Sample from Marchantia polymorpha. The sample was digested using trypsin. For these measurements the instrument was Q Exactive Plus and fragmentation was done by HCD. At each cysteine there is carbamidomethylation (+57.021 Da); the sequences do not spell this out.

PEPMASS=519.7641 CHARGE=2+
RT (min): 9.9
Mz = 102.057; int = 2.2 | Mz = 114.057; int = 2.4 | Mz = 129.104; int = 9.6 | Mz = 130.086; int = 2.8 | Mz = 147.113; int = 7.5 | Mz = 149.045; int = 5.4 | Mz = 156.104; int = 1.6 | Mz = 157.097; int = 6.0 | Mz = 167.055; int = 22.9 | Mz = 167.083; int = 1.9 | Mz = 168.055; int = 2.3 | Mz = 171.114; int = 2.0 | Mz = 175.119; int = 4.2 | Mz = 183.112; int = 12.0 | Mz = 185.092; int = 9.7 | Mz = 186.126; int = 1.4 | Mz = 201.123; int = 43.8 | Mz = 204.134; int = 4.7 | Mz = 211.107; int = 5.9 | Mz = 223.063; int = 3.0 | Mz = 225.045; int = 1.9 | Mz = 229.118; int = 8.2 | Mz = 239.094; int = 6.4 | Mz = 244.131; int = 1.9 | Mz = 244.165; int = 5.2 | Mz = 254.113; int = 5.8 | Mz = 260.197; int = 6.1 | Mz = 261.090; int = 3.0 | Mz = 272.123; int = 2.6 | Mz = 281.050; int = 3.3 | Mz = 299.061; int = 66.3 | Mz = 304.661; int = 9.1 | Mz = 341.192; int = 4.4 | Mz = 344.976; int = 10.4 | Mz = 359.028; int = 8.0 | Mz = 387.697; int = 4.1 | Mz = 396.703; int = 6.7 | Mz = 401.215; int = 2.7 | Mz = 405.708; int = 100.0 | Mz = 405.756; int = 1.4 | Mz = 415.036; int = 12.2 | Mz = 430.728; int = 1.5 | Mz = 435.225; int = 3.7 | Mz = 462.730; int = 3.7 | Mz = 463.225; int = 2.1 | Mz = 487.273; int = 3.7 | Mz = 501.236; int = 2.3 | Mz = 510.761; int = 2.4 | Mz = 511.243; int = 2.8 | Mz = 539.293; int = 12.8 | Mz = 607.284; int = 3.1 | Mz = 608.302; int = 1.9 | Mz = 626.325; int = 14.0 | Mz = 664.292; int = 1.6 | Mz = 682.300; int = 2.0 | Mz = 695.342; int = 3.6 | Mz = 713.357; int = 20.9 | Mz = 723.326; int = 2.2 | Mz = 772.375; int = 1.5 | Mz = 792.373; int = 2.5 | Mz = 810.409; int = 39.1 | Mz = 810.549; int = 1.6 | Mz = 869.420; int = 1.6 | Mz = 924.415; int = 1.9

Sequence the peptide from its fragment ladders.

The 2+ precursor at m/z 519.7641 corresponds to a neutral mass of 1037.514 Da.

Start at 19.018 (water plus a proton) and follow the y series from the C-terminus:
y1 147.113: +128.095 = K
y2 204.134: +57.021 = G
y3 341.192: +137.058 = H
y5 539.293: +198.101 = perhaps P + T (order unknown)
y6 626.325: +87.032 = S
y7 713.357: +87.032 = S
y8 810.409: +97.052 = P
From the final y ion to the full peptide (MH+): 228.11 = perhaps D + L/I, or E + V, or M + P (order unknown)

Reading, N- to C-terminus: [228.11 Da]PSS[198.101 Da]HGK (unresolved stretches are given as masses).

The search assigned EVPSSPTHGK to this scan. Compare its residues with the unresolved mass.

228.11 Da is EV, whose residues add up to 228.111.
198.101 Da is PT, whose residues add up to 198.100.
Whole peptide: calculated 1037.514 Da, measured 1037.514.

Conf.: 99%
Assigned peaks: 147.113 -> y(1) +K; 204.134 -> y(2) +G; 341.192 -> y(3) +H; 539.293 -> y(5) +PT; 626.325 -> y(6) +S; 713.357 -> y(7) +S; 810.409 -> y(8) +P; 405.708 -> y(8)^2; 229.118 -> b(2) +EV; 130.086 -> y(1)-NH3; 304.661 -> y(6)-H2O^2; 695.342 -> y(7)-H2O; 396.703 -> y(8)-H2O^2; 211.107 -> b(2)-H2O; 201.123 -> a(2); 510.761 -> precursor-H2O^2; 157.097 -> PS-CO internal; 167.083 -> PS-H2O internal; 185.092 -> PS internal; 254.113 -> PSS-H2O internal; 272.123 -> PSS internal; 607.284 -> PSSPTH internal